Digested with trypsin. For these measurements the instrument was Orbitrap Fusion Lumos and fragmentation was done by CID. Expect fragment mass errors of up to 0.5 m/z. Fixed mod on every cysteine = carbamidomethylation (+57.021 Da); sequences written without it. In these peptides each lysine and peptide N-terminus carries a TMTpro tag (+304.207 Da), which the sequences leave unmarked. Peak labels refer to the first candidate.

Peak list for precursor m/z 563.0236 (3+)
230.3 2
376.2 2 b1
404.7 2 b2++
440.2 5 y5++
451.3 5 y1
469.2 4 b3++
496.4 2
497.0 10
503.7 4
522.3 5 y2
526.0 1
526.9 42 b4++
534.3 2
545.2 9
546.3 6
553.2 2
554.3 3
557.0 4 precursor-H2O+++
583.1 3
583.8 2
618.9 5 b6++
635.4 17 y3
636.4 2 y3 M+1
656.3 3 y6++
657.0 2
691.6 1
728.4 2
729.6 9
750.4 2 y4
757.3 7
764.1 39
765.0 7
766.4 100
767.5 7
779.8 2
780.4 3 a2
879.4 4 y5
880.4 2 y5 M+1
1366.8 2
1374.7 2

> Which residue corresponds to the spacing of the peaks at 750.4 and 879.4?
The observed gap, 129.0, agrees with the residue mass of glutamate (E), 129.0.

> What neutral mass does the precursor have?
Using (m/z − 1.00728) × 3, the mass is 1686.049 Da.

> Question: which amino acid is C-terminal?
K (lysine).

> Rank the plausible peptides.
AKEDLAK, 99%

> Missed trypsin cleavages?
1, C-terminal to K2.

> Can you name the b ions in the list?
b1, b2, b3, b4 and b6.

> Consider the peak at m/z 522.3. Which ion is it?
For m/z 522.3, the assignment is y2: the last 2 residues (AK), charge 1+.

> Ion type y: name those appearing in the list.
y1, y2, y3, y4, y5 and y6.